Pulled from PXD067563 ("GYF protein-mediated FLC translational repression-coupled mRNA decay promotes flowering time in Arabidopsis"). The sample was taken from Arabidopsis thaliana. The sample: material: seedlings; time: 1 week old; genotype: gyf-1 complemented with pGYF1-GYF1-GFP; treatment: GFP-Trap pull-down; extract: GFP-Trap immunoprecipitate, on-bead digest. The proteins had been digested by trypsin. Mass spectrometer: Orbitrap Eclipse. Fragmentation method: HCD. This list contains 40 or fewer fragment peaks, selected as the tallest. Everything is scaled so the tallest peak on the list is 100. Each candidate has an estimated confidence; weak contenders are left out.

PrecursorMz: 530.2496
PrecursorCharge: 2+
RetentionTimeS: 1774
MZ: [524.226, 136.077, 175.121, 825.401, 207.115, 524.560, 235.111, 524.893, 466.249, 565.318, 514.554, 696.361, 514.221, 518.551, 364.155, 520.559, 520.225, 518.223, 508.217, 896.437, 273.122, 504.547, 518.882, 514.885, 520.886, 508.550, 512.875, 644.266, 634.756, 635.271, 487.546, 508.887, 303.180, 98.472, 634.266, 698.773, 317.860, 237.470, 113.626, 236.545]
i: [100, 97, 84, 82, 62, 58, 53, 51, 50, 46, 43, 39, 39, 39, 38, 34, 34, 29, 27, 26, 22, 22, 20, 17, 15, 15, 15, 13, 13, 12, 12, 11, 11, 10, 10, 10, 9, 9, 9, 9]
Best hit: YAEMVYAGR
ID confidence: 99%
Lower-ranked matches: nothing close
Mods: none
Formula: C47H70N12O14S
Calculated mass: 1058.4855 Da
Precursor error: -0.8 ppm
Cleavages seen: 7 of 8
Fragment ions: 136.077 is immonium Y; 175.121 is y1+; 207.115 is a2+; 235.111 is b2+; 303.180 is y3+; 364.155 is b3+; 466.249 is y4+; 565.318 is y5+; 696.361 is y6+; 825.401 is y7+; 896.437 is y8+